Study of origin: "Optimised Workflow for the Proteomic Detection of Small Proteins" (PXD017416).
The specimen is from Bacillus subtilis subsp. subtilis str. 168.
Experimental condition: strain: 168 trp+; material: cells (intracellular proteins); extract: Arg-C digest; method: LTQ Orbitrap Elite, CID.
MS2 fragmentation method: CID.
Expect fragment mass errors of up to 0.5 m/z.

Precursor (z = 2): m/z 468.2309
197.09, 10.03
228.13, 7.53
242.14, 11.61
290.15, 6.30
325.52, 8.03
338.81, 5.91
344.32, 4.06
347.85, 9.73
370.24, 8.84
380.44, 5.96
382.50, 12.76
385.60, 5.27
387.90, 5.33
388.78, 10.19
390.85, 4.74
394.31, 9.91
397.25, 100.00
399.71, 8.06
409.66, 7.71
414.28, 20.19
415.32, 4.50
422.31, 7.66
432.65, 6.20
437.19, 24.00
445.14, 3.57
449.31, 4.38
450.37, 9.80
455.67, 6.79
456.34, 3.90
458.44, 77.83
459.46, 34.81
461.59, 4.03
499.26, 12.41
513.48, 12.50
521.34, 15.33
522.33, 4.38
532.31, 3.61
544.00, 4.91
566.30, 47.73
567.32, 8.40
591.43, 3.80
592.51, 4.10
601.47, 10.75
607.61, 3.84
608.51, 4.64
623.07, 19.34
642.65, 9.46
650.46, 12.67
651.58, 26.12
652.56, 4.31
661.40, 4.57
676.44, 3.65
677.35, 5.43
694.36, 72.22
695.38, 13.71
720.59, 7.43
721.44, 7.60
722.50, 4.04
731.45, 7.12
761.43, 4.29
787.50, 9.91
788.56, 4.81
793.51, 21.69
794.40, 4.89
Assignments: b3 242.14, y2 290.15, y5++ 347.85, b4 370.24, y6++ 397.25, y3 437.19, b5 499.26, y4 566.30, y4 iso1 567.32, y5-NH3 677.35, y5 694.36, y5 iso1 695.38, b7 761.43, y6 793.51, y6 iso1 794.40
Interpretation: AAVQEFDR
Probability correct: 99%
Monoisotopic mass: 934.4508 Da
Matched intensity: 42%
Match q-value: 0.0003
Protein match: Small ribosomal subunit protein bS6 (rpsF, P21468)
Position in protein: 70-77
Species: Bacillus subtilis
Neutral mass: 934.447 Da
Termini: one end was not made by the enzyme
Residues whose order the peaks leave open: none